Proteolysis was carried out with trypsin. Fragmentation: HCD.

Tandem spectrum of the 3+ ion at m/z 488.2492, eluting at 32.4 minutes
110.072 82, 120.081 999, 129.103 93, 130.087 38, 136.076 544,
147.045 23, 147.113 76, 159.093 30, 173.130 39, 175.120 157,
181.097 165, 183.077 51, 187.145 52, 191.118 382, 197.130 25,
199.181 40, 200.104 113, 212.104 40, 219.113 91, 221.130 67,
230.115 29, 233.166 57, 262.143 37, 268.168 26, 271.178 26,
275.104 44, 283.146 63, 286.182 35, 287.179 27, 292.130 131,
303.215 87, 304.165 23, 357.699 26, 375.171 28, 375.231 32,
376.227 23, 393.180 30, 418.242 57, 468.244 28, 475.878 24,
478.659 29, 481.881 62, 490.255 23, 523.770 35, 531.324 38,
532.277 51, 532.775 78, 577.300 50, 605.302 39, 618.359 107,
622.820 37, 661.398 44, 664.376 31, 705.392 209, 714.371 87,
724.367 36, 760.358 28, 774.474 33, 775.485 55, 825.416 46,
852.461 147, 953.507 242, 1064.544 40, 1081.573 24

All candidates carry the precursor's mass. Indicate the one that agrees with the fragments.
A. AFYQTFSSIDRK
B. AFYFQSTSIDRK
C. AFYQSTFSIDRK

Candidate A: AFYQTFSSIDRK. Series b and y, matched ions: 11 for A, 8 for B and 9 for C.

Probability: 0.99
Explained peaks: 120.081 [Imm-F]; 129.103 [y1-H2O]; 130.087 [y1-NH3]; 136.076 [Imm-Y]; 147.113 [y1]; 191.118 [a2]; 212.104 [int. QT-H2O]; 219.113 [b2]; 230.115 [int. QT]; 292.130 [int. YQ]; 303.215 [y2]; 393.180 [int. YQT]; 418.242 [y3]; 531.324 [y4]; 532.277 [y9-H2O++]; 532.775 [y9-NH3++]; 618.359 [y5]; 622.820 [y10++]; 705.392 [y6]; 852.461 [y7]; 953.507 [y8]; 1064.544 [y9-NH3]; 1081.573 [y9]